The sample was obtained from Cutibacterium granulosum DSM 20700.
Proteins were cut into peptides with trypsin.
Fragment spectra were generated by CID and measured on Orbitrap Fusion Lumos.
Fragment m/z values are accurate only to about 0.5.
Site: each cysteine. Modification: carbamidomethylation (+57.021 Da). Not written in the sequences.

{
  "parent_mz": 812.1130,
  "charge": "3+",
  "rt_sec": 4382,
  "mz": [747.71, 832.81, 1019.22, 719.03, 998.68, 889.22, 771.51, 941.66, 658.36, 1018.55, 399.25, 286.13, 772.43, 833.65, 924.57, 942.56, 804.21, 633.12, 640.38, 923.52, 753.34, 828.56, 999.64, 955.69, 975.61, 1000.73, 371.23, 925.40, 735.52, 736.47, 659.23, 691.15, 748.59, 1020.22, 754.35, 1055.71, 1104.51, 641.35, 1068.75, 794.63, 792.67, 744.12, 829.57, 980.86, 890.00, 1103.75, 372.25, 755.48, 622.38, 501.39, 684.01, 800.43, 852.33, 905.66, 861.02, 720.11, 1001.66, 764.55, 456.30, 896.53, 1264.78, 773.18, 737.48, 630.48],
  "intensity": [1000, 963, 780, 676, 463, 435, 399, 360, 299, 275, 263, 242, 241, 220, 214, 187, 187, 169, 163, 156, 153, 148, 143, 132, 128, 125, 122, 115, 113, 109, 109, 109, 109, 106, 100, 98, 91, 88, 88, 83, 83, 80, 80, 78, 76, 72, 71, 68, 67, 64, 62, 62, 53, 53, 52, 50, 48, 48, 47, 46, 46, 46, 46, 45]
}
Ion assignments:
955.69,y_9
1068.75,y_10 +I
1264.78,y_12 +PV
633.12,y_12++
719.03,y_14++ +GD
747.71,y_15++ +G
804.21,y_16++ +I
832.81,y_17++ +G
889.22,y_18++ +I
924.57,y_19++ +A
1018.55,y_21++ +ST
1103.75,y_23++ +GI
286.13,b_3 +DLG
399.25,b_4 +I
658.36,b_7 +STA
771.51,b_8 +I
828.56,b_9 +G
941.66,b_10 +I
998.68,b_11 +G
1055.71,b_12 +G
684.01,b_15++ +DPV
640.38,b_7-H2O
923.52,b_10-H2O
861.02,b_19-H2O++
371.23,a_4
630.48,a_7
641.35,b_7-H2O isotope
659.23,b_7 isotope
772.43,b_8 isotope
829.57,b_9 isotope
942.56,b_10 isotope
999.64,b_11 isotope
Suggested sequence: DLGISTAIGIGGDPVIGTTHIDALK
Probability correct: 99%
Precursor error: +2.3 ppm
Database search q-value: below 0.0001
Stretches of unproven order: D1-L2, S5-T6, P14-V15, G17-K25